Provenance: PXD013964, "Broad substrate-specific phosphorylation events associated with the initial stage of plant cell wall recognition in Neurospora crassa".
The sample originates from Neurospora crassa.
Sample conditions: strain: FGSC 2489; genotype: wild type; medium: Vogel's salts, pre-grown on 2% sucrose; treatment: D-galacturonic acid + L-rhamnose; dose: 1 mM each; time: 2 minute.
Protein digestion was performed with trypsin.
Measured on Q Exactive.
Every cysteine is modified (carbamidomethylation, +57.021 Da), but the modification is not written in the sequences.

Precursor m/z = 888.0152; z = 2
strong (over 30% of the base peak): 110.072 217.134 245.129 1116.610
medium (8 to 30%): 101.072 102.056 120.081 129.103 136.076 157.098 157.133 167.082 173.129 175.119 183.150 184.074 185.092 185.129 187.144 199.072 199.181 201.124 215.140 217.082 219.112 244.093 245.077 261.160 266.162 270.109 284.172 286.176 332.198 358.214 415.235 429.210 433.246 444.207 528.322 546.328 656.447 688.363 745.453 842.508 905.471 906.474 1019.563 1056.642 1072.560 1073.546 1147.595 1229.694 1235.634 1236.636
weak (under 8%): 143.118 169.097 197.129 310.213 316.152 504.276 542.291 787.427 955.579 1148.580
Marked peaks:
ion	m/z
E immonium	102.056
F immonium	120.081
y1	175.119
a2	187.144
b2-H2O	197.129
b2	215.140
b3	286.176
internal LAF	332.198
y3-NH3	358.214
b4-H2O	415.235
b4	433.246
b5-H2O	528.322
b5	546.328
y9	1019.563
y10	1116.610
y11	1229.694
Best candidate: TLAFLIPAIEMLSSLR (0.90)
Molecular formula: C82H139N19O22S
Theoretical neutral mass: 1774.0063 Da
Matched intensity: 34%
Cleavages seen: 7 of 15
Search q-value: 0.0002
Protein match: ATP-dependent RNA helicase has-1 (has-1, Q7S2N9)